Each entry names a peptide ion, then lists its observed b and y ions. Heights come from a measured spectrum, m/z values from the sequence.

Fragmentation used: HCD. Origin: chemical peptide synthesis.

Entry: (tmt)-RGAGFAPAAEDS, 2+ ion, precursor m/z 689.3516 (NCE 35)
Peak: 106.050, Intensity: 9 y1
Peak: 221.077, Intensity: 19 y2
Peak: 350.119, Intensity: 3 y3
Peak: 386.271, Intensity: 5 b1
Peak: 395.232, Intensity: 31 b6++
Peak: 421.157, Intensity: 4 y4
Peak: 443.758, Intensity: 46 b7++
Peak: 479.277, Intensity: 92 b8++
Peak: 492.194, Intensity: 1 y5
Peak: 514.796, Intensity: 68 b9++
Peak: 571.351, Intensity: 3 b4
Peak: 579.317, Intensity: 55 b10++
Peak: 589.246, Intensity: 23 y6
Peak: 636.830, Intensity: 100 b11++
Peak: 660.284, Intensity: 3 y7
Peak: 718.420, Intensity: 15 b5
Peak: 789.457, Intensity: 46 b6
Peak: 957.547, Intensity: 14 b8
Peak: 1028.584, Intensity: 11 b9
Peak: 1157.626, Intensity: 4 b10

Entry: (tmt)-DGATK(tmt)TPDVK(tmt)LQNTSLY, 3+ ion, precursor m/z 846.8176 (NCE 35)
Peak: 182.081, Intensity: 8 y1
Peak: 295.165, Intensity: 7 y2
Peak: 345.197, Intensity: 37 b1
Peak: 382.197, Intensity: 2 y3
Peak: 402.219, Intensity: 7 b2
Peak: 466.284, Intensity: 25 b5++
Peak: 473.256, Intensity: 11 b3
Peak: 516.808, Intensity: 33 b6++
Peak: 565.335, Intensity: 1 b7++
Peak: 574.303, Intensity: 7 b4
Peak: 622.848, Intensity: 100 b8++
Peak: 672.382, Intensity: 8 b9++
Peak: 851.011, Intensity: 11 b10++
Peak: 907.553, Intensity: 8 b11++
Peak: 931.561, Intensity: 5 b5
Peak: 971.582, Intensity: 7 b12++
Peak: 983.075, Intensity: 2 y13++
Peak: 1028.604, Intensity: 6 b13++
Peak: 1032.609, Intensity: 6 b6
Peak: 1033.599, Intensity: 3 y14++
Peak: 1079.128, Intensity: 3 b14++
Peak: 1097.628, Intensity: 7 y16++
Peak: 1122.644, Intensity: 2 b15++
Peak: 1195.688, Intensity: 4 y8
Peak: 1244.689, Intensity: 7 b8
Peak: 1294.757, Intensity: 7 y9
Peak: 1343.757, Intensity: 3 b9
Peak: 1506.837, Intensity: 6 y11

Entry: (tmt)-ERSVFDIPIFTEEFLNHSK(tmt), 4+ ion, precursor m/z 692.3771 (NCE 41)
Peak: 258.161, Intensity: 4 b2++
Peak: 300.687, Intensity: 11 y3++
Peak: 301.677, Intensity: 3 b3++
Peak: 357.708, Intensity: 4 y4++
Peak: 359.213, Intensity: 2 b1
Peak: 376.276, Intensity: 22 y1
Peak: 414.250, Intensity: 2 y5++
Peak: 424.745, Intensity: 1 b5++
Peak: 463.308, Intensity: 54 y2
Peak: 482.258, Intensity: 100 b6++
Peak: 487.785, Intensity: 3 y6++
Peak: 538.801, Intensity: 26 b7++
Peak: 587.327, Intensity: 31 b8++
Peak: 600.367, Intensity: 20 y3
Peak: 643.869, Intensity: 34 b9++
Peak: 667.351, Intensity: 1 y9++
Peak: 701.414, Intensity: 1 b4
Peak: 714.410, Intensity: 16 y4
Peak: 717.403, Intensity: 13 b10++
Peak: 740.885, Intensity: 3 y10++
Peak: 767.927, Intensity: 7 b11++
Peak: 827.494, Intensity: 6 y5
Peak: 832.448, Intensity: 10 b12++
Peak: 848.483, Intensity: 1 b5
Peak: 896.970, Intensity: 8 b13++
Peak: 963.510, Intensity: 26 b6
Peak: 974.562, Intensity: 2 y6
Peak: 1076.594, Intensity: 7 b7
Peak: 1103.605, Intensity: 1 y7
Peak: 1286.731, Intensity: 2 b9

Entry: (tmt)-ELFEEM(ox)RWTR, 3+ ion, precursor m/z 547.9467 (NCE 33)
Peak: 175.119, Intensity: 79 y1
Peak: 276.167, Intensity: 19 y2
Peak: 309.677, Intensity: 14 y4++
Peak: 359.213, Intensity: 51 b1
Peak: 383.195, Intensity: 67 y5++
Peak: 447.716, Intensity: 28 y6++
Peak: 462.246, Intensity: 44 y3
Peak: 472.297, Intensity: 100 b2
Peak: 590.797, Intensity: 7 b7++
Peak: 619.365, Intensity: 74 b3
Peak: 642.314, Intensity: 5 y9++
Peak: 734.361, Intensity: 9 b9++
Peak: 748.408, Intensity: 79 b4
Peak: 877.450, Intensity: 72 b5

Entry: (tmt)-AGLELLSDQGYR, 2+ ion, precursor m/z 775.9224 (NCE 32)
Peak: 175.119, Intensity: 20 y1
Peak: 301.207, Intensity: 20 b1
Peak: 338.182, Intensity: 2 y2
Peak: 358.229, Intensity: 11 b2
Peak: 395.204, Intensity: 4 y3
Peak: 471.313, Intensity: 14 b3
Peak: 523.262, Intensity: 100 y4
Peak: 600.355, Intensity: 30 b4
Peak: 638.289, Intensity: 3 y5
Peak: 713.440, Intensity: 25 b5
Peak: 725.321, Intensity: 8 y6
Peak: 826.524, Intensity: 19 b6
Peak: 838.405, Intensity: 7 y7
Peak: 913.556, Intensity: 6 b7
Peak: 951.489, Intensity: 11 y8
Peak: 1028.583, Intensity: 47 b8
Peak: 1080.532, Intensity: 8 y9
Peak: 1156.641, Intensity: 4 b9
Peak: 1193.616, Intensity: 3 y10
Peak: 1213.663, Intensity: 5 b10
Peak: 1250.638, Intensity: 12 y11
Peak: 1376.726, Intensity: 5 b11

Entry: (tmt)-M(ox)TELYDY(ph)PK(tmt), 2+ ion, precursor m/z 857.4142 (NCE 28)
Peak: 376.276, Intensity: 21 y1
Peak: 377.206, Intensity: 22 b1
Peak: 473.328, Intensity: 48 y2
Peak: 478.253, Intensity: 13 b2
Peak: 607.296, Intensity: 26 b3
Peak: 716.358, Intensity: 100 y3
Peak: 720.380, Intensity: 25 b4
Peak: 831.385, Intensity: 20 y4
Peak: 883.443, Intensity: 15 b5
Peak: 994.448, Intensity: 26 y5
Peak: 998.470, Intensity: 72 b6
Peak: 1107.532, Intensity: 22 y6
Peak: 1236.575, Intensity: 5 y7
Peak: 1241.500, Intensity: 14 b7
Peak: 1337.623, Intensity: 10 y8

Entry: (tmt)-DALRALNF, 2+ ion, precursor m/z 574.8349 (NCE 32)
Peak: 343.213, Intensity: 33 b4++
Peak: 345.197, Intensity: 67 b1
Peak: 492.295, Intensity: 67 b7++
Peak: 529.318, Intensity: 33 b3
Peak: 804.473, Intensity: 100 y7

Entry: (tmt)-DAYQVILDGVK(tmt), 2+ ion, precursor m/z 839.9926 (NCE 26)
Peak: 345.197, Intensity: 15 b1
Peak: 376.276, Intensity: 42 y1
Peak: 416.234, Intensity: 11 b2
Peak: 475.344, Intensity: 4 y2
Peak: 532.366, Intensity: 100 y3
Peak: 579.298, Intensity: 14 b3
Peak: 647.393, Intensity: 17 y4
Peak: 707.356, Intensity: 20 b4
Peak: 760.477, Intensity: 23 y5
Peak: 806.425, Intensity: 27 b5
Peak: 873.561, Intensity: 24 y6
Peak: 919.509, Intensity: 24 b6
Peak: 972.629, Intensity: 14 y7
Peak: 1032.593, Intensity: 12 b7
Peak: 1100.688, Intensity: 8 y8
Peak: 1147.620, Intensity: 68 b8
Peak: 1204.641, Intensity: 3 b9
Peak: 1263.751, Intensity: 8 y9
Peak: 1303.710, Intensity: 12 b10

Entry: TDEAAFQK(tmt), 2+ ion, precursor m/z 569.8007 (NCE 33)
Peak: 217.082, Intensity: 49 b2
Peak: 346.124, Intensity: 35 b3
Peak: 376.276, Intensity: 59 y1
Peak: 417.162, Intensity: 21 b4
Peak: 488.199, Intensity: 8 b5
Peak: 504.334, Intensity: 80 y2
Peak: 651.403, Intensity: 100 y3
Peak: 722.440, Intensity: 68 y4
Peak: 793.477, Intensity: 20 y5
Peak: 922.520, Intensity: 4 y6

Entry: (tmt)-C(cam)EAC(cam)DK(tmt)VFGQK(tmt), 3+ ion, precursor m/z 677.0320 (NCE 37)
Peak: 376.276, Intensity: 42 y1
Peak: 390.201, Intensity: 31 b1
Peak: 504.334, Intensity: 12 y2
Peak: 519.243, Intensity: 32 b2
Peak: 561.356, Intensity: 46 y3
Peak: 582.879, Intensity: 100 y6++
Peak: 590.281, Intensity: 15 b3
Peak: 611.802, Intensity: 39 b6++
Peak: 640.392, Intensity: 7 y7++
Peak: 661.336, Intensity: 30 b7++
Peak: 708.424, Intensity: 49 y4
Peak: 720.408, Intensity: 7 y8++
Peak: 734.870, Intensity: 12 b8++
Peak: 750.311, Intensity: 7 b4
Peak: 755.926, Intensity: 15 y9++
Peak: 763.381, Intensity: 5 b9++
Peak: 807.493, Intensity: 15 y5
Peak: 820.448, Intensity: 10 y10++
Peak: 827.410, Intensity: 8 b10++
Peak: 865.338, Intensity: 50 b5
Peak: 1222.596, Intensity: 2 b6
Peak: 1321.664, Intensity: 1 b7
Peak: 1468.733, Intensity: 1 b8

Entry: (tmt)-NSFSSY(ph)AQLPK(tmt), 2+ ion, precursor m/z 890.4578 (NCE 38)
Peak: 344.213, Intensity: 17 b1
Peak: 376.276, Intensity: 14 y1
Peak: 431.245, Intensity: 15 b2
Peak: 473.328, Intensity: 100 y2
Peak: 578.314, Intensity: 13 b3
Peak: 586.413, Intensity: 11 y3
Peak: 665.346, Intensity: 10 b4
Peak: 714.471, Intensity: 4 y4
Peak: 752.378, Intensity: 7 b5
Peak: 785.508, Intensity: 4 y5
Peak: 995.407, Intensity: 4 b6
Peak: 1028.538, Intensity: 1 y6
Peak: 1066.444, Intensity: 6 b7
Peak: 1115.570, Intensity: 4 y7
Peak: 1194.503, Intensity: 13 b8
Peak: 1202.602, Intensity: 3 y8
Peak: 1307.587, Intensity: 7 b9

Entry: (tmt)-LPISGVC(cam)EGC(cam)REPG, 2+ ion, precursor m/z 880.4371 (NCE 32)
Peak: 173.092, Intensity: 7 y2
Peak: 343.254, Intensity: 100 b1
Peak: 440.307, Intensity: 2 b2
Peak: 458.236, Intensity: 2 y4
Peak: 553.391, Intensity: 8 b3
Peak: 640.423, Intensity: 4 b4
Peak: 675.288, Intensity: 13 y6
Peak: 697.445, Intensity: 3 b5
Peak: 709.314, Intensity: 12 y13++
Peak: 729.873, Intensity: 12 b11++
Peak: 794.395, Intensity: 18 b12++
Peak: 796.513, Intensity: 6 b6
Peak: 804.331, Intensity: 3 y7
Peak: 842.921, Intensity: 2 b13++
Peak: 956.544, Intensity: 2 b7
Peak: 964.361, Intensity: 5 y8
Peak: 1085.586, Intensity: 4 b8
Peak: 1120.451, Intensity: 5 y10
Peak: 1142.608, Intensity: 1 b9
Peak: 1207.483, Intensity: 9 y11
Peak: 1320.567, Intensity: 2 y12
Peak: 1417.620, Intensity: 44 y13

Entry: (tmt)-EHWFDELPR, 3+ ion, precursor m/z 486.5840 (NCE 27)
Peak: 175.119, Intensity: 2 y1
Peak: 248.639, Intensity: 7 b2++
Peak: 272.172, Intensity: 9 y2
Peak: 341.679, Intensity: 42 b3++
Peak: 359.213, Intensity: 9 b1
Peak: 385.256, Intensity: 10 y3
Peak: 388.701, Intensity: 2 y6++
Peak: 415.213, Intensity: 13 b4++
Peak: 472.727, Intensity: 20 b5++
Peak: 481.740, Intensity: 6 y7++
Peak: 496.272, Intensity: 100 b2
Peak: 514.298, Intensity: 24 y4
Peak: 537.248, Intensity: 10 b6++
Peak: 550.270, Intensity: 1 y8++
Peak: 593.790, Intensity: 2 b7++
Peak: 629.325, Intensity: 63 y5
Peak: 682.351, Intensity: 10 b3
Peak: 776.394, Intensity: 55 y6
Peak: 962.473, Intensity: 6 y7